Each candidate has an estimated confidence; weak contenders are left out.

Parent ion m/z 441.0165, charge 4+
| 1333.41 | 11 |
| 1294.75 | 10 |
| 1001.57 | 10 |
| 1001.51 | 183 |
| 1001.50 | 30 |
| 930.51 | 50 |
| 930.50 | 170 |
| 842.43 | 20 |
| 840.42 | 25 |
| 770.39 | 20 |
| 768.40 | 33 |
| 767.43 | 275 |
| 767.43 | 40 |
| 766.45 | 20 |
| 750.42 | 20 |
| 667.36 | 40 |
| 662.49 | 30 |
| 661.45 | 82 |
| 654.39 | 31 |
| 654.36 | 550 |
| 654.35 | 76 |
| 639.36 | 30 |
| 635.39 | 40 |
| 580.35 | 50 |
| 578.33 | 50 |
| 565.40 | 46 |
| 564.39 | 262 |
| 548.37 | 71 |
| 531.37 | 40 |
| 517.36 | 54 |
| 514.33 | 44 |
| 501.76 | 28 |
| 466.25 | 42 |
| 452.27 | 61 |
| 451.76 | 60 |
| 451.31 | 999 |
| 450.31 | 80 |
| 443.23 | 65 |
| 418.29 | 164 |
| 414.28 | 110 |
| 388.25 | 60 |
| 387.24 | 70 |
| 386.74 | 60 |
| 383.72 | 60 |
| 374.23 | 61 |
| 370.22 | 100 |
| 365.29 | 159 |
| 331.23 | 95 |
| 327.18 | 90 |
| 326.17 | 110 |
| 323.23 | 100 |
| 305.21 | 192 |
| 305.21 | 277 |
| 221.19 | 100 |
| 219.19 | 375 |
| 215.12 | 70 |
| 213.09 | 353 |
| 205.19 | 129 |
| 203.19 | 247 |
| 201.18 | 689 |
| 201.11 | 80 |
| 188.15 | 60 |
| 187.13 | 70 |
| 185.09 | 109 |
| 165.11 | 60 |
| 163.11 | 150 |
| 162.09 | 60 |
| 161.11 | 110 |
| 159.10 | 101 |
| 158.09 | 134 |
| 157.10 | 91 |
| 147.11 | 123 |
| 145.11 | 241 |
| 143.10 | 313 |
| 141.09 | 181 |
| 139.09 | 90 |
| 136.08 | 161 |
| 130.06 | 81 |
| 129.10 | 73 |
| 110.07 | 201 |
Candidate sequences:
1. [iTRAQ8plex]-HPDIYAVPIK[iTRAQ8plex] [probable]
Modifications: an iTRAQ 8-plex tag on the N-terminus and an iTRAQ 8-plex tag on K10
Calculated monoisotopic mass: 1760.0446 Da
Precursor mass error: -4.4 ppm
Share of listed intensity explained: 29%
Backbone bonds with an ion: 7 of 9
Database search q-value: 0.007
Source protein: Tight junction protein 2 (TJP2, Q9UDY2)
Residues: 1114-1123
Protein's organism: Homo sapiens
Residues the ladder does not order: H1-D3
Peak labels:
m/z 110.07: imm(H)
m/z 136.08: imm(Y)
m/z 305.21: intact tag
m/z 326.17: int. PDI
m/z 331.23: y(3)++
m/z 414.28: a(1)+
m/z 451.31: y(1)+
m/z 564.39: y(2)+
m/z 654.35: b(3)+
m/z 661.45: y(3)+
m/z 767.43: b(4)+
m/z 930.50: b(5)+
m/z 1001.51: b(6)+

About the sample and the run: Species: Homo sapiens. Sample conditions: strain: Calu-3; material: cells. Digestion enzyme: trypsin. Instrument | TripleTOF 5600.